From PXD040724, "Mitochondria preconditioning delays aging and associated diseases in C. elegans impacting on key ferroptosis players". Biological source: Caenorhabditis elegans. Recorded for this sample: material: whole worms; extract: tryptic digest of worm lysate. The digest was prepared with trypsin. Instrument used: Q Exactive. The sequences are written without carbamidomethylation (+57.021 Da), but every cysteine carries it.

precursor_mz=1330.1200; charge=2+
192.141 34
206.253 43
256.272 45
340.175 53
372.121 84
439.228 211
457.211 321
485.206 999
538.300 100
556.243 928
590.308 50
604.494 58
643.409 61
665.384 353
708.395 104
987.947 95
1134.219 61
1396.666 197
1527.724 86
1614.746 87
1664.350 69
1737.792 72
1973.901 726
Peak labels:
439.228  y3+ +TYR
538.300  y4+ +V
708.395  y6+ +GL
1396.666  y12+
1527.724  y13+ +M
1614.746  y14+ +S
1973.901  y17+ +PDF
Suggested sequence: CDLIAIPDFSMGAMENWGLVTYR (very likely)
Modifications: only the fixed ones | Precursor error: -1.0 ppm | Neutral mass: 2658.225 Da